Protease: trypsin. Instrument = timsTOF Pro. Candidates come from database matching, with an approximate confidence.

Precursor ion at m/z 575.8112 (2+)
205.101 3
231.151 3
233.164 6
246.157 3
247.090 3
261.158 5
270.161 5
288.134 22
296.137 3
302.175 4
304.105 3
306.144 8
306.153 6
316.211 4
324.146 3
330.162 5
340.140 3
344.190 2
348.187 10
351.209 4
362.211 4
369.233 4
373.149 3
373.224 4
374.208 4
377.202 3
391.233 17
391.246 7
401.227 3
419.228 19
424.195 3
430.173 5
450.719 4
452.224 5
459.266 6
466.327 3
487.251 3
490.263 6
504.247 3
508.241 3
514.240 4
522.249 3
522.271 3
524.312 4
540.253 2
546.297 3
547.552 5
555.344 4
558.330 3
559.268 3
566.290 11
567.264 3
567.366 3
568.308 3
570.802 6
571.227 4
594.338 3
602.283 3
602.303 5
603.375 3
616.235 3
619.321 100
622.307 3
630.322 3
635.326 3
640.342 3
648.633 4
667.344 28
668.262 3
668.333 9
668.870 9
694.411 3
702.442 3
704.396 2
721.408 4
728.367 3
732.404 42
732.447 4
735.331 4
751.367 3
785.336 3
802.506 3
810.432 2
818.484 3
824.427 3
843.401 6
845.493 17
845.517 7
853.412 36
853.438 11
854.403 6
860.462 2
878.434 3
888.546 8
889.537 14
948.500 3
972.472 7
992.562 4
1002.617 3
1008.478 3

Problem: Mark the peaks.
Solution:
246.157 y2+ +AR
522.271 y4+ +EF
619.321 y5+ +P
732.404 y6+ +L
845.493 y7+ +I
992.562 y8+ +F
306.144 b3+ +ASF
419.228 b4+ +I
504.247 y4-H2O+
602.303 y5-NH3+
288.134 b3-H2O+
391.233 a4+

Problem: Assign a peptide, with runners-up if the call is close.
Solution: ASFILPEFAR 99%

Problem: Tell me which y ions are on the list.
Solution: y2, y4, y5, y6, y7 and y8.

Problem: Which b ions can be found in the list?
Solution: b3 and b4.

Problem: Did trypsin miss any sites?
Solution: The peptide contains none.

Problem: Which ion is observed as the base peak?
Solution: m/z 619.321 is due to y5+, that is, the last 5 residues (PEFAR), charge 1+.